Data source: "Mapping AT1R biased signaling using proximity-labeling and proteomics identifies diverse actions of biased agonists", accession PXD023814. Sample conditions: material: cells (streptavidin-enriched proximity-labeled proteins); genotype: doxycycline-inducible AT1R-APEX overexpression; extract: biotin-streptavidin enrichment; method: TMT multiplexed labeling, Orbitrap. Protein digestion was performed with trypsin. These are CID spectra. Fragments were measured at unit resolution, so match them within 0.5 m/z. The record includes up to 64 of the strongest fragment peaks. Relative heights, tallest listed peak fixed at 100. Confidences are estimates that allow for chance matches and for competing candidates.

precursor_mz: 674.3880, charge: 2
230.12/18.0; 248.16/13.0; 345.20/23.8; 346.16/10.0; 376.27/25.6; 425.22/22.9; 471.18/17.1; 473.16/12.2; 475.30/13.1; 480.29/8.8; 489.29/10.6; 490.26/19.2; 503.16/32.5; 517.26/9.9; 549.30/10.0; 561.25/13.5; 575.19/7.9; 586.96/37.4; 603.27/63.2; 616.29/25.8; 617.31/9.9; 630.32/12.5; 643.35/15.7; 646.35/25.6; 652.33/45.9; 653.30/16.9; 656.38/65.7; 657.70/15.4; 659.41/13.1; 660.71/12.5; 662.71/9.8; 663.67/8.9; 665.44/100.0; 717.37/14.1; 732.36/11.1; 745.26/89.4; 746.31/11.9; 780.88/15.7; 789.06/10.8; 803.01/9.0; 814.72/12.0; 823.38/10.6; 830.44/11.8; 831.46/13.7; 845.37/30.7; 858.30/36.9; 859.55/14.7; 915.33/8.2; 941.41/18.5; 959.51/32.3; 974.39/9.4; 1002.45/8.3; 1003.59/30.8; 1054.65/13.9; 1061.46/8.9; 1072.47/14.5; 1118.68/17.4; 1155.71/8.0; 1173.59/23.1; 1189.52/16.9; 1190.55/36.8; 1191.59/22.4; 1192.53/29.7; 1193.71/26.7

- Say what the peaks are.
    490.26 y4
  603.27 y5
  732.36 y6
  845.37 y7
  974.39 y8
  1061.46 y9
  503.16 b3
  616.29 b4
  745.26 b5
  858.30 b6
  959.51 b7
  1072.47 b8
  1173.59 b9
  473.16 y4-NH3
  941.41 b7-H2O
  1155.71 b9-H2O
  830.44 a6
  665.44 p-H2O++
  617.31 b4 iso1
  746.31 b5 iso1

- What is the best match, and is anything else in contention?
  1. (tmt)-GSELEITLTR [99%]

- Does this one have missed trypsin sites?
  No site was missed.

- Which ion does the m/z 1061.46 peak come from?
  Ion y9 is the peak at m/z 1061.46: the last 9 residues (SELEITLTR), charge 1+.

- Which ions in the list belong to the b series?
  b3, b4, b5, b6, b7, b8 and b9.